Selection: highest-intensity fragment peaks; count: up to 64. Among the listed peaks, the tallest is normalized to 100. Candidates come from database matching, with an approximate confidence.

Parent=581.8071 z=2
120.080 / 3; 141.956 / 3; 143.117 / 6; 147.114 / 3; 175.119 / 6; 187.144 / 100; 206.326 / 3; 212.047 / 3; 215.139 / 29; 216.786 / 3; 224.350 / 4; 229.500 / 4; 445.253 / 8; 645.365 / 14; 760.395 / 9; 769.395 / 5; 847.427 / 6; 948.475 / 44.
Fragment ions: 175.119 is y1 | 445.253 is y4 | 645.365 is y6 | 760.395 is y7 | 847.427 is y8 | 948.475 is y9 | 215.139 is b2 | 187.144 is a2
Top hit: TLTSDSLAQAR [99%]
Mods: none
Chemical formula: C47H83N15O19
Mass error: +0.6 ppm
Bonds covered: 6 of 10
Precursor neutral mass: 1161.600 Da

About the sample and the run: Sample source (organism): Synechococcus elongatus PCC 7942 = FACHB-805. For digestion, trypsin was used. The spectra were recorded on Q Exactive. Fragment m/z values are singly charged equivalents where a charge could be assigned, and as recorded otherwise.